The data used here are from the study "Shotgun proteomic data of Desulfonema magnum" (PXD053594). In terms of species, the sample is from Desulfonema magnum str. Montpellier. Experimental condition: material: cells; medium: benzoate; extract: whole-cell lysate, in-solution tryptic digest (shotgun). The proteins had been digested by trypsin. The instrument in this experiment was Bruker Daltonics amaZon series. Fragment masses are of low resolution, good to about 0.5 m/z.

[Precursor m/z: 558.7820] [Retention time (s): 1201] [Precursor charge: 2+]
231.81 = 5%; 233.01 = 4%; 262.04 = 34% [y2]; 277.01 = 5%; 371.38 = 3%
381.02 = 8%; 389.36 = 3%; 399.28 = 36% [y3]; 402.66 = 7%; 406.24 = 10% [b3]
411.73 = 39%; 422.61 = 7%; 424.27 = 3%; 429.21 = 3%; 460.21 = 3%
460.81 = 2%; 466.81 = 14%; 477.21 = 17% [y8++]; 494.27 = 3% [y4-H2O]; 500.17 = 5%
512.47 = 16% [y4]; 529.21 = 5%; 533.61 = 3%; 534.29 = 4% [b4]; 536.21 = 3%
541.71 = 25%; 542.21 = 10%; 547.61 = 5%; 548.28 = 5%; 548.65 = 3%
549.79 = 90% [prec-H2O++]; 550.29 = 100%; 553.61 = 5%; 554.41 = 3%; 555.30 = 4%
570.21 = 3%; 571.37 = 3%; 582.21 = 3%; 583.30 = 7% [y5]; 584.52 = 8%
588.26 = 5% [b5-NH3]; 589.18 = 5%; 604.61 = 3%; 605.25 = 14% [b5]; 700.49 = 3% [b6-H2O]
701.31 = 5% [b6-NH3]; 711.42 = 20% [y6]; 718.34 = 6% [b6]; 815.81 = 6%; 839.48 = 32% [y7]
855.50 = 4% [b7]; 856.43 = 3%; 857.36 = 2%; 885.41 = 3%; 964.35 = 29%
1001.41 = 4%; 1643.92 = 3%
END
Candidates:
1. YNQQAIHSR [99%]
Calculated mass: 1115.5472 Da | Precursor error: +2.0 ppm | Cleavages seen: 7 of 8 | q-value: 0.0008 | Source protein: Tetratricopeptide repeat-containing protein (dnm_073400, A0A975BTA0) | Taxon: Desulfonema magnum | Residues the ladder does not order: S8-R9